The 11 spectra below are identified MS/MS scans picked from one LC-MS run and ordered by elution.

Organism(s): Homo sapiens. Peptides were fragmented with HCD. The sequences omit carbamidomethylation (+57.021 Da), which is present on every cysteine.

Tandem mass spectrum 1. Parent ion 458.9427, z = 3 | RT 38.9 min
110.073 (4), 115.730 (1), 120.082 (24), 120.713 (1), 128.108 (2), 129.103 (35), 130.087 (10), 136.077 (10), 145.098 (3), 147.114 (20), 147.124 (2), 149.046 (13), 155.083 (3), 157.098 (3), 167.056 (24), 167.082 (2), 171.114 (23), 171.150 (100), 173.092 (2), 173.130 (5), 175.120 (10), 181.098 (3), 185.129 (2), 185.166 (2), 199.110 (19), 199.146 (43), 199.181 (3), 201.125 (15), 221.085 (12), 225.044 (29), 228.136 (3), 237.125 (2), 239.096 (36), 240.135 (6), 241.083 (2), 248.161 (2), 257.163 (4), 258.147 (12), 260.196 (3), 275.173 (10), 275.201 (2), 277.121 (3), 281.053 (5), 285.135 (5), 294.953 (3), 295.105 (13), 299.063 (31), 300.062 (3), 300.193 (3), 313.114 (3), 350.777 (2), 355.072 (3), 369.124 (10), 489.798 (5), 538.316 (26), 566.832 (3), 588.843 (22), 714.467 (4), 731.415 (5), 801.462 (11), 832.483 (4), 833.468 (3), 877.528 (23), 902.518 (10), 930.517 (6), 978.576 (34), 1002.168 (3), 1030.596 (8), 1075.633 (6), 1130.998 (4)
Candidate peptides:
#1 VVTPTYARLVQK - almost certain
Molecular formula: C63H107N17O17
Precursor mass error: +2.3 ppm
Bond coverage: 7 of 11
Order not shown by the fragments: A7-V10
Explained peaks: 129.103: y1-H2O+ | 130.087: y1-NH3+ | 136.077: imm. Y | 147.114: y1+ | 171.114: internal TP-CO | 171.150: a2+ | 173.130: internal VT-CO | 181.098: internal TP-H2O | 199.110: internal TP | 199.146: b2+ | 201.125: internal VT | 228.136: internal VQ | 257.163: y2-H2O+ | 258.147: y2-NH3+ | 275.173: y2+ | 300.193: b3+ | 489.798: y8++ | 538.316: y9++ | 588.843: y10++ | 714.467: y6+ | 877.528: y7+ | 978.576: y8+ | 1075.633: y9+

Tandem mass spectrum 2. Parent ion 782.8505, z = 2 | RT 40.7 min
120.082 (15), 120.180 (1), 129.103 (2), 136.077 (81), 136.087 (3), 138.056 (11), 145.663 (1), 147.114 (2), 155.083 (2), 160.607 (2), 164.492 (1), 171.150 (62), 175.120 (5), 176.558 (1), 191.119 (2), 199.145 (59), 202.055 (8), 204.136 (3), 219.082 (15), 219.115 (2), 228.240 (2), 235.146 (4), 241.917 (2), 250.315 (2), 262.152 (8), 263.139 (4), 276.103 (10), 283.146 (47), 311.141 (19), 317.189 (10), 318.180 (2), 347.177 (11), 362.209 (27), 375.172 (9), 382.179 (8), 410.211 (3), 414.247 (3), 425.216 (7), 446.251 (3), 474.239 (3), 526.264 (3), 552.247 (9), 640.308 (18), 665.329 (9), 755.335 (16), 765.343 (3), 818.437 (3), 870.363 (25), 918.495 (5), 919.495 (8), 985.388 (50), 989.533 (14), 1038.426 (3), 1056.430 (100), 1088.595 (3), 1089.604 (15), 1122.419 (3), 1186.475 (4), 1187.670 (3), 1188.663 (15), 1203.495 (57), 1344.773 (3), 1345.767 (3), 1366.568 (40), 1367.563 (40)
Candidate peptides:
#1 VVYFADDDNTYSR - almost certain
Molecular formula: C69H97N17O25
Precursor mass error: +1.5 ppm
Bond coverage: 11 of 12
Order not shown by the fragments: none
Explained peaks: 120.082: imm. F | 136.077: imm. Y | 171.150: a2+ | 175.120: y1+ | 191.119: internal FA-CO | 199.145: b2+ | 219.115: internal FA | 235.146: internal VY-CO | 262.152: y2+ | 263.139: internal VY | 283.146: internal YF-CO | 311.141: internal YF | 362.209: b3+ | 382.179: internal YFA | 410.211: internal VYF | 425.216: y3+ | 526.264: y4+ | 640.308: y5+ | 755.335: y6+ | 870.363: y7+ | 985.388: y8+ | 1038.426: y9-H2O+ | 1056.430: y9+ | 1186.475: y10-NH3+ | 1203.495: y10+ | 1366.568: y11+ | 1367.563: y11+ isotope

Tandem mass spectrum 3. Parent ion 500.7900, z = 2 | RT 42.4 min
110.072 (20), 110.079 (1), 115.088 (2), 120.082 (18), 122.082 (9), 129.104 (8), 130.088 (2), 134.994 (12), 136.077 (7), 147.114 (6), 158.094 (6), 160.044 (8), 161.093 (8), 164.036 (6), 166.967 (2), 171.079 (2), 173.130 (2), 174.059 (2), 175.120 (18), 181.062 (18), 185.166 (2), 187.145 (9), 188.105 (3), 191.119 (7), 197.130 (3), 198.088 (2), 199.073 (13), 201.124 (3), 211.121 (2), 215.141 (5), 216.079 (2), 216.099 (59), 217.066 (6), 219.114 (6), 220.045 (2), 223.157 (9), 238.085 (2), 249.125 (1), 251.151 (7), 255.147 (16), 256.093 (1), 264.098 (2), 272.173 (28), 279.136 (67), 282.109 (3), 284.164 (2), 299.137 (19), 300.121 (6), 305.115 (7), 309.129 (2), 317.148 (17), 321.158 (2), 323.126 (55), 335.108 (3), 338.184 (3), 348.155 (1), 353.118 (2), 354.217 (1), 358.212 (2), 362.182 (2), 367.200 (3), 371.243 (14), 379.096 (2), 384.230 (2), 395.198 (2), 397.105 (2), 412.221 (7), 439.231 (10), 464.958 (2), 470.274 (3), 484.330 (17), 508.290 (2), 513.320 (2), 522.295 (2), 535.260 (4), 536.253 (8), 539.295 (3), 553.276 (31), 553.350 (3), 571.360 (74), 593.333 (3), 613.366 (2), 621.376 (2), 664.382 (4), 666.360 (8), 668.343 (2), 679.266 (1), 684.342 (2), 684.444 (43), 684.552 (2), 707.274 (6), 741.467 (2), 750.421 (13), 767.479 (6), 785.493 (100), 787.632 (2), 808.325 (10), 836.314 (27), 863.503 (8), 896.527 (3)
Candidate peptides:
#1 SQTLSLVPR - highly likely
Molecular formula: C43H77N13O14
Precursor mass error: -5.8 ppm
Bond coverage: 7 of 8
Order not shown by the fragments: S1-Q2
Explained peaks: 158.094: y1-NH3+ | 173.130: internal LS-CO | 175.120: y1+ | 187.145: internal TL-CO | 188.105: a2+ | 197.130: internal VP | 198.088: b2-H2O+ | 199.073: b2-NH3+ | 201.124: internal LS | 215.141: internal TL | 216.099: b2+ | 255.147: y2-NH3+ | 272.173: y2+ | 299.137: b3-H2O+ | 300.121: b3-NH3+ | 317.148: b3+ | 354.217: y3-NH3+ | 371.243: y3+ | 412.221: b4-H2O+ | 484.330: y4+ | 553.350: y5-H2O+ | 571.360: y5+ | 684.444: y6+ | 767.479: y7-H2O+ | 785.493: y7+ | 896.527: y8-NH3+

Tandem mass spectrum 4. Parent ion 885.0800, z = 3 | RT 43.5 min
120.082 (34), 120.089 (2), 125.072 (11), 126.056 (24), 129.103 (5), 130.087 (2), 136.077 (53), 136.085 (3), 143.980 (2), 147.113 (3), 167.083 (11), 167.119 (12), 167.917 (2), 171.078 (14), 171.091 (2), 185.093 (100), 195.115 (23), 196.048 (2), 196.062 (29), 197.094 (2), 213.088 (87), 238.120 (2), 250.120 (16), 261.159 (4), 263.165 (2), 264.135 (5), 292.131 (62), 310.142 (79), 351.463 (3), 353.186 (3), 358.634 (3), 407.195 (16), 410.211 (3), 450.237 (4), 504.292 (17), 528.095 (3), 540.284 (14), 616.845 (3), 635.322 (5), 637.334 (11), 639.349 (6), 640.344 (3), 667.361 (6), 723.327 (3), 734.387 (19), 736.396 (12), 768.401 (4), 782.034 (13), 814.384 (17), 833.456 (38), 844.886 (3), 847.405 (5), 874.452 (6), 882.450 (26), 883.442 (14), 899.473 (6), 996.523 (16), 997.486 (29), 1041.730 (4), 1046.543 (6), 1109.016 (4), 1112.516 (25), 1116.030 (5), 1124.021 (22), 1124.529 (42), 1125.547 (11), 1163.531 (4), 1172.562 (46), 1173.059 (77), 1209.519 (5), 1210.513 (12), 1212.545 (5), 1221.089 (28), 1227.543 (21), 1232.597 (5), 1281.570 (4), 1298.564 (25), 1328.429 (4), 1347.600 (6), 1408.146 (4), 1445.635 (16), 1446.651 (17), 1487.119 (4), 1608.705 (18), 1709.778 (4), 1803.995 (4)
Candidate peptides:
#1 DPPPPGTQGVVYFADDDNTYSREL - highly likely
Molecular formula: C117H169N29O42
Precursor mass error: +7.6 ppm
Bond coverage: 14 of 23
Order not shown by the fragments: D1-P2, P5-G9, S21-L24
Explained peaks: 120.082: imm. F | 136.077: imm. Y | 167.119: internal PP-CO | 185.093: a2+ | 195.115: internal PP | 213.088: b2+ | 292.131: b3-H2O+ | 310.142: b3+ | 353.186: internal PPGT | 407.195: b4+ | 410.211: internal VYF | 450.237: internal PPPGT | 504.292: y4+ | 540.284: internal PGTQGV | 667.361: y5+ | 723.327: y12++ | 768.401: y6+ | 782.034: y21+++ | 814.384: y22+++ | 847.405: b9+ | 882.450: y7+ | 997.486: y8+ | 1112.516: y9+ | 1124.021: y20++ | 1124.529: y20++ isotope | 1163.531: y21-H2O++ | 1172.562: y21++ | 1173.059: y21++ isotope | 1209.519: y10-H2O+ | 1210.513: y10-NH3+ | 1212.545: y22-NH3++ | 1221.089: y22++ | 1227.543: y10+ | 1298.564: y11+ | 1445.635: y12+ | 1608.705: y13+

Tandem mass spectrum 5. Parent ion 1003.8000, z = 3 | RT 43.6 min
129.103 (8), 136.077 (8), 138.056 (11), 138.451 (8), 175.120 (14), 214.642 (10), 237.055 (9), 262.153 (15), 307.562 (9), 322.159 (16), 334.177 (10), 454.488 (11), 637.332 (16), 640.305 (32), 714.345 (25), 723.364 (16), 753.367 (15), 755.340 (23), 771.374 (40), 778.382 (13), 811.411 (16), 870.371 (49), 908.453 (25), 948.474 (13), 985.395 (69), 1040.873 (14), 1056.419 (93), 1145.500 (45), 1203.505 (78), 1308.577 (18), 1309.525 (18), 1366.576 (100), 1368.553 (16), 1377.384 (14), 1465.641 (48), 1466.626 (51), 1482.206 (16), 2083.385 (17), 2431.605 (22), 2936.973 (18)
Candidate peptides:
#1 GAVGGEKDPPPPGTQGVVYFADDDNTYSR - highly likely
Molecular formula: C131H193N35O47
Precursor mass error: -0.2 ppm
Bond coverage: 14 of 28
Order not shown by the fragments: G1-D8, P11-G16, N25-Y27
Explained peaks: 136.077: imm. Y | 175.120: y1+ | 262.153: y2+ | 640.305: y5+ | 714.345: b8+ | 723.364: b16++ | 755.340: y6+ | 811.411: b9+ | 870.371: y7+ | 908.453: b10+ | 985.395: y8+ | 1056.419: y9+ | 1203.505: y10+ | 1366.576: y11+ | 1465.641: y12+

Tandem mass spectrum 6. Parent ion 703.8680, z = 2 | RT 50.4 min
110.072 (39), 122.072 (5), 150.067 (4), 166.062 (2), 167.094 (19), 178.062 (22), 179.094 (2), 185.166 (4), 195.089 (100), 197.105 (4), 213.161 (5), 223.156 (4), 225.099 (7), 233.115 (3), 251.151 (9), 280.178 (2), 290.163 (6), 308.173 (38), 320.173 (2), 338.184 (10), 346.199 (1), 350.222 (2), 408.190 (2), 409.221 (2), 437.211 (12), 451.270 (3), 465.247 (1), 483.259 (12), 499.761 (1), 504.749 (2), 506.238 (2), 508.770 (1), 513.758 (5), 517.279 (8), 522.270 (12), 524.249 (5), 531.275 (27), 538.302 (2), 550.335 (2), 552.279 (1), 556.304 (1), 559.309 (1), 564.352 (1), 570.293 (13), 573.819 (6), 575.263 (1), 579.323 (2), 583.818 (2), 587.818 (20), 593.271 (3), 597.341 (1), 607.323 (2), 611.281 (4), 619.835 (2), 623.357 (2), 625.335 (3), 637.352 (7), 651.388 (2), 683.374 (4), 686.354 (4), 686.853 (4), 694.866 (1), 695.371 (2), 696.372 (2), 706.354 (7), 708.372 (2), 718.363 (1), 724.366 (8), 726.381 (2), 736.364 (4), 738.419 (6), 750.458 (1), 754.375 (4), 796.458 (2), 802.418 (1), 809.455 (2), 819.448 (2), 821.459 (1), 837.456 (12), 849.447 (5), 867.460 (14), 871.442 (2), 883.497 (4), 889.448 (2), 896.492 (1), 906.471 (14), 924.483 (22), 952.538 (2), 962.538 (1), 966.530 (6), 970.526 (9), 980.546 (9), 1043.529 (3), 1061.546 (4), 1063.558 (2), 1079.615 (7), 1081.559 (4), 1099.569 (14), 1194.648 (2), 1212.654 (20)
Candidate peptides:
#1 GHLESSLLSHLVD - almost certain
Molecular formula: C61H99N17O21
Precursor mass error: +0.9 ppm
Bond coverage: 11 of 12
Order not shown by the fragments: G1-H2
Explained peaks: 110.072: imm. H | 167.094: a2+ | 185.166: internal LV-CO | 195.089: b2+ | 197.105: internal SH-CO | 213.161: internal LV | 223.156: internal HL-CO | 225.099: internal SH | 233.115: y2+ | 251.151: internal HL | 280.178: a3+ | 290.163: b3-H2O+ | 308.173: b3+ | 320.173: internal LSH-H2O | 338.184: internal LSH | 346.199: y3+ | 350.222: internal HLV | 451.270: internal LLSH | 465.247: y4-H2O+ | 483.259: y4+ | 506.238: b5-H2O+ | 522.270: b10-H2O++ | 524.249: b5+ | 531.275: b10++ | 552.279: y5-H2O+ | 570.293: y5+ | 587.818: b11++ | 593.271: b6-H2O+ | 611.281: b6+ | 637.352: b12++ | 683.374: y6+ | 694.866: p-H2O++ | 695.371: p-H2O++ isotope | 696.372: a7+ | 706.354: b7-H2O+ | 724.366: b7+ | 796.458: y7+ | 809.455: a8+ | 837.456: b8+ | 883.497: y8+ | 896.492: a9+ | 906.471: b9-H2O+ | 924.483: b9+ | 970.526: y9+ | 1043.529: b10-H2O+ | 1061.546: b10+ | 1081.559: y10-H2O+ | 1099.569: y10+ | 1194.648: y11-H2O+ | 1212.654: y11+

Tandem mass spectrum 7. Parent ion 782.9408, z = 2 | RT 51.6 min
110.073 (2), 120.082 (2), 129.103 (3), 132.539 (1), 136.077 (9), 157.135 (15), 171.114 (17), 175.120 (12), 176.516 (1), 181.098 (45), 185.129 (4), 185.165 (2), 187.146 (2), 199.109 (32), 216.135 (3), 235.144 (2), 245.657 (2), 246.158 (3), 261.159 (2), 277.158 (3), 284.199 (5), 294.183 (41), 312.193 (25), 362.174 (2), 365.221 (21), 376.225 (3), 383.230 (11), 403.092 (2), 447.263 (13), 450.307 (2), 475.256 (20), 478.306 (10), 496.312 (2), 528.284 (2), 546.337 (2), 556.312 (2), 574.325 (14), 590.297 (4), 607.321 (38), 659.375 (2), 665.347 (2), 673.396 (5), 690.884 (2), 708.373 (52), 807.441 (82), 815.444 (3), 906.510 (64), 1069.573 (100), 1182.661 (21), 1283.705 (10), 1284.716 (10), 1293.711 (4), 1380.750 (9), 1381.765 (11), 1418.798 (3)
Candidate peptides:
#1 ALPTIYVVTPTYAR - almost certain
Molecular formula: C74H117N17O20
Precursor mass error: +0.6 ppm
Bond coverage: 10 of 13
Order not shown by the fragments: A1-L2, P10-Y12
Explained peaks: 136.077: imm. Y | 157.135: a2+ | 171.114: internal PT-CO | 175.120: y1+ | 181.098: internal PT-H2O | 185.129: b2+ | 199.109: internal PT | 246.158: y2+ | 277.158: internal IY | 294.183: internal LPT-H2O | 312.193: internal LPT | 362.174: internal PTY | 365.221: b4-H2O+ | 376.225: internal IYV | 383.230: b4+ | 475.256: internal PTIY | 478.306: b5-H2O+ | 496.312: b5+ | 574.325: internal PTIYV | 590.297: y5-NH3+ | 607.321: y5+ | 659.375: b6+ | 673.396: internal PTIYVV | 690.884: y12++ | 708.373: y6+ | 807.441: y7+ | 906.510: y8+ | 1069.573: y9+ | 1182.661: y10+ | 1283.705: y11+ | 1284.716: y11+ isotope | 1380.750: y12+ | 1381.765: y12+ isotope

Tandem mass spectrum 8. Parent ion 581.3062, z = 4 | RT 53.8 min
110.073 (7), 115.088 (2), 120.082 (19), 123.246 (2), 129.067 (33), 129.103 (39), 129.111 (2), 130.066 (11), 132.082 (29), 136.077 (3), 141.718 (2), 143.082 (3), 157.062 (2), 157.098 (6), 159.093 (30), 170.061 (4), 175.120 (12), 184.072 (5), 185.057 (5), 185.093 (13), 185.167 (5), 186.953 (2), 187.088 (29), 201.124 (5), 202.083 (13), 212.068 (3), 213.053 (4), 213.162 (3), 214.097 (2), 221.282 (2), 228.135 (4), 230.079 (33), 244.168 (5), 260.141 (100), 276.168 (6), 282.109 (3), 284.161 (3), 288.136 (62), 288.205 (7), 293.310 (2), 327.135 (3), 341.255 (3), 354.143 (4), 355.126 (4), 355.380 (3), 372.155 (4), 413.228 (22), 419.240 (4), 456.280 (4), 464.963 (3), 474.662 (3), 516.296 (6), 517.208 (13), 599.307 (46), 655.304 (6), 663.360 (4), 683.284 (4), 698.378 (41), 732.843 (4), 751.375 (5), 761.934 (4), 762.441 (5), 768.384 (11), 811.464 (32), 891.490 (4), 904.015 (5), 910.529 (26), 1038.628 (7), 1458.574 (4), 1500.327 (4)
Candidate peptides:
#1 KDLEPRAANCTRVLVWHTR - highly likely
Molecular formula: C100H164N34O28S
Precursor mass error: -9.4 ppm
Bond coverage: 7 of 18
Order not shown by the fragments: K1-R12
Explained peaks: 110.073: imm. H | 159.093: imm. W | 175.120: y1+ | 276.168: y2+ | 413.228: y3+ | 599.307: y4+ | 698.378: y5+ | 811.464: y6+ | 910.529: y7+

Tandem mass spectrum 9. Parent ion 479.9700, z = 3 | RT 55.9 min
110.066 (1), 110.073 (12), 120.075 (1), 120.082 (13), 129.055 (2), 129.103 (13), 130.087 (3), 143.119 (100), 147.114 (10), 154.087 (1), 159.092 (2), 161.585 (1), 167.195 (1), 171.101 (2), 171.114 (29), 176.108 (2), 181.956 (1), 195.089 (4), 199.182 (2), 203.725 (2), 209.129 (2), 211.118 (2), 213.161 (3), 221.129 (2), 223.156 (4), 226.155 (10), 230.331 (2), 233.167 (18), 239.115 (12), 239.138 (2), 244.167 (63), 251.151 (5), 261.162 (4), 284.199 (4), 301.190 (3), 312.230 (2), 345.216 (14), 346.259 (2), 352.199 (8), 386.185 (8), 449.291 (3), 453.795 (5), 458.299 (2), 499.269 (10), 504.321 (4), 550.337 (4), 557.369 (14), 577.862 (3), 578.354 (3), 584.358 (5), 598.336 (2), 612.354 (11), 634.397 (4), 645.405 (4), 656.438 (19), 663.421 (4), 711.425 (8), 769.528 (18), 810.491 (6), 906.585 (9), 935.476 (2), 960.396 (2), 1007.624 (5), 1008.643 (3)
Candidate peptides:
#1 GLLFTHLVVLTPK - highly likely
Molecular formula: C70H116N16O16
Precursor mass error: +8.8 ppm
Bond coverage: 11 of 12
Order not shown by the fragments: G1-L2
Explained peaks: 110.073: imm. H | 120.082: imm. F | 129.103: y1-H2O+ | 130.087: y1-NH3+ | 143.119: a2+ | 147.114: y1+ | 171.114: b2+ | 211.118: internal TH-CO | 213.161: internal LV | 223.156: internal HL-CO | 226.155: y2-H2O+ | 233.167: internal LF-CO | 239.115: internal TH | 244.167: y2+ | 251.151: internal HL | 261.162: internal LF | 284.199: b3+ | 312.230: internal LVV | 345.216: y3+ | 352.199: internal THL | 386.185: internal FTH | 449.291: internal HLVV | 453.795: y8++ | 458.299: y4+ | 499.269: internal LFTH | 504.321: y9++ | 557.369: y5+ | 634.397: y11++ | 656.438: y6+ | 769.528: y7+ | 906.585: y8+ | 1007.624: y9+

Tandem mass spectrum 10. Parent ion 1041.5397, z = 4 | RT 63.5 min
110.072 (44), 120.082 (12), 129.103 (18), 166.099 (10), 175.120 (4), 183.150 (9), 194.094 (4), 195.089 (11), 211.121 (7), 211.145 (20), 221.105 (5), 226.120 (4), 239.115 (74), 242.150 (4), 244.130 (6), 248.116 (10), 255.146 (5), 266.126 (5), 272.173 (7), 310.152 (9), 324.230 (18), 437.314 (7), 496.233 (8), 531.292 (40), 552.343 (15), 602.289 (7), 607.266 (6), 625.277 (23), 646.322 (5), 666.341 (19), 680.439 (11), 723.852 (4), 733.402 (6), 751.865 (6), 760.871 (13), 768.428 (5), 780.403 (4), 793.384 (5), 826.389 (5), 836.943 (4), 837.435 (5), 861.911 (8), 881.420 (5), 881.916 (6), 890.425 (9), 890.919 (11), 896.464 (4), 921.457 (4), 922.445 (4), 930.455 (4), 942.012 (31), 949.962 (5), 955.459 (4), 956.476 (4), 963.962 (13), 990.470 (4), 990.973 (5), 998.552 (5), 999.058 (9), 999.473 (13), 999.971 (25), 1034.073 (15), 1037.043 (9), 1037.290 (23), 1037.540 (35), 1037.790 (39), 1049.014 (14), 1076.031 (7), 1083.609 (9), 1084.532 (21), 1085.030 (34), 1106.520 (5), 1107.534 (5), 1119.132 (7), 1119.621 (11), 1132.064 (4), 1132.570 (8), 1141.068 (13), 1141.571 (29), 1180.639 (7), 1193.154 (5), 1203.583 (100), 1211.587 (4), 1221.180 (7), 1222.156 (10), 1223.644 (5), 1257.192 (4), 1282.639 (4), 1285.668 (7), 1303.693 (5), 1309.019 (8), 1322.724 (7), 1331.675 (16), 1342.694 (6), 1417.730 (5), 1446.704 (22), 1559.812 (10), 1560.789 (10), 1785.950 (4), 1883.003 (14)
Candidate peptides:
#1 HTAWEPSRPFPVDMAGFAVALPLLLDKPNAQFDSTAPR - almost certain
Molecular formula: C191H288N50O53S
Precursor mass error: +4.8 ppm
Bond coverage: 27 of 37
Order not shown by the fragments: P6-D13, N29-A30, S34-A36
Explained peaks: 110.072: imm. H | 120.082: imm. F | 175.120: y1+ | 183.150: internal LP-CO | 211.121: a2+ | 211.145: internal LP | 221.105: b2-H2O+ | 239.115: b2+ | 242.150: internal AVA | 244.130: internal DK | 255.146: y2-NH3+ | 272.173: y2+ | 310.152: b3+ | 324.230: internal LPL | 437.314: internal LPLL | 496.233: b4+ | 531.292: y5+ | 552.343: internal PLLLD | 602.289: y11++ | 607.266: b5-H2O+ | 625.277: b5+ | 646.322: y6+ | 666.341: y12++ | 680.439: internal PLLLDK | 723.852: y13++ | 751.865: b13-H2O++ | 760.871: b13++ | 780.403: y14++ | 793.384: y7+ | 826.389: b14++ | 836.943: y15++ | 861.911: b15++ | 881.420: b16-H2O++ | 881.916: b16-NH3++ | 890.425: b16++ | 890.919: b16++ isotope | 921.457: y8+ | 942.012: y17++ | 955.459: b17-NH3++ | 963.962: b17++ | 990.470: b18-H2O++ | 990.973: b18-NH3++ | 998.552: y18++ | 999.058: y18++ isotope | 999.473: b18++ | 999.971: b18++ isotope | 1034.073: y19++ | 1037.043: p-H2O++++ | 1037.290: p-NH3++++ | 1037.540: p-NH3++++ isotope | 1037.790: p-NH3++++ 2nd isotope | 1049.014: b19++ | 1076.031: b20-NH3++ | 1083.609: y20++ | 1084.532: b20++ | 1085.030: b20++ isotope | 1106.520: y10+ | 1119.132: y21++ | 1132.064: b21-H2O++ | 1132.570: b21-NH3++ | 1141.068: b21++ | 1141.571: b21++ isotope | 1203.583: y11+ | 1221.180: y23++ | 1309.019: y36+++ | 1331.675: y12+ | 1342.694: y37+++ | 1446.704: y13+ | 1559.812: y14+ | 1785.950: y16+ | 1883.003: y17+

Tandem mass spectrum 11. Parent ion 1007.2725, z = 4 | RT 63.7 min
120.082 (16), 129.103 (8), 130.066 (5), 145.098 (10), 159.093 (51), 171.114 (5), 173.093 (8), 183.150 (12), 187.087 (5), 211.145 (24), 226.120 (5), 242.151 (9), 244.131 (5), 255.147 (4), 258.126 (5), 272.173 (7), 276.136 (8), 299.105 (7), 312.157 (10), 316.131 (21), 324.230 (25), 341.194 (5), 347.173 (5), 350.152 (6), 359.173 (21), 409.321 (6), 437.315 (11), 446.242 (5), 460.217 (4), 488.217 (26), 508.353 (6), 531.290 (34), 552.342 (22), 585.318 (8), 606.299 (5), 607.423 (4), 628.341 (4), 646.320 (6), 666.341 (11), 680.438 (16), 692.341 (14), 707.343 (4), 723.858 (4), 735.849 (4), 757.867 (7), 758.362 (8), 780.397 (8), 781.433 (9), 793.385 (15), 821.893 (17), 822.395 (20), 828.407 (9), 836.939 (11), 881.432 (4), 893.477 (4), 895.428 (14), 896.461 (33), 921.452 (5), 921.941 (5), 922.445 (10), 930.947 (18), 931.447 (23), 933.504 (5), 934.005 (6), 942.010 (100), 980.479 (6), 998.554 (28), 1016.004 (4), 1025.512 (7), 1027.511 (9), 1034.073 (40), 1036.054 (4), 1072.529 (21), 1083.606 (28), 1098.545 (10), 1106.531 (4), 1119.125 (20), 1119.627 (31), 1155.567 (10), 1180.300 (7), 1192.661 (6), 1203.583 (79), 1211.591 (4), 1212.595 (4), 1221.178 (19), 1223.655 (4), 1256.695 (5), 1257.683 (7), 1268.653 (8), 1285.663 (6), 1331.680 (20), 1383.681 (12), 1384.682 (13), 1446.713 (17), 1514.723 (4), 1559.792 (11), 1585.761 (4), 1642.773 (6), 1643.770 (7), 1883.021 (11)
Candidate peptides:
#1 TAWEPSRPFPVDMAGFAVALPLLLDKPNAQFDSTAPR - almost certain
Molecular formula: C185H281N47O52S
Precursor mass error: +2.5 ppm
Bond coverage: 27 of 36
Order not shown by the fragments: T1-A2, P5-R7, P8-F9, P10-V11, N28-A29, S33-A35, P36-R37
Explained peaks: 120.082: imm. F | 145.098: a2+ | 159.093: imm. W | 171.114: internal AV | 173.093: b2+ | 183.150: internal LP-CO | 211.145: internal LP | 242.151: internal AVA | 244.131: internal DK | 255.147: y2-NH3+ | 258.126: internal AW | 272.173: y2+ | 276.136: internal QF | 312.157: internal PVD | 316.131: internal WE | 324.230: internal LPL | 341.194: internal PSR | 347.173: internal AQF | 359.173: b3+ | 437.315: internal LPLL | 488.217: b4+ | 531.290: y5+ | 552.342: internal PLLLD | 585.318: internal PSRPF | 628.341: y17+++ | 646.320: y6+ | 666.341: y12++ | 680.438: internal PLLLDK | 692.341: b12++ | 723.858: y13++ | 757.867: b13++ | 758.362: b13++ isotope | 780.397: y14++ | 793.385: y7+ | 821.893: b15++ | 822.395: b15++ isotope | 828.407: b7+ | 836.939: y15++ | 893.477: y16++ | 895.428: b16++ | 921.452: y8+ | 921.941: b17-H2O++ | 922.445: b17-H2O++ isotope | 930.947: b17++ | 931.447: b17++ isotope | 933.504: y17-NH3++ | 934.005: y17-NH3++ isotope | 942.010: y17++ | 980.479: b18++ | 998.554: y18++ | 1016.004: b19++ | 1034.073: y19++ | 1072.529: b9+ | 1083.606: y20++ | 1106.531: y10+ | 1119.125: y21++ | 1119.627: y21++ isotope | 1180.300: y33+++ | 1192.661: y22++ | 1203.583: y11+ | 1221.178: y23++ | 1256.695: y24++ | 1268.653: b11+ | 1331.680: y12+ | 1383.681: b12+ | 1384.682: b12+ isotope | 1446.713: y13+ | 1514.723: b13+ | 1559.792: y14+ | 1585.761: b14+ | 1642.773: b15+ | 1643.770: b15+ isotope | 1883.021: y17+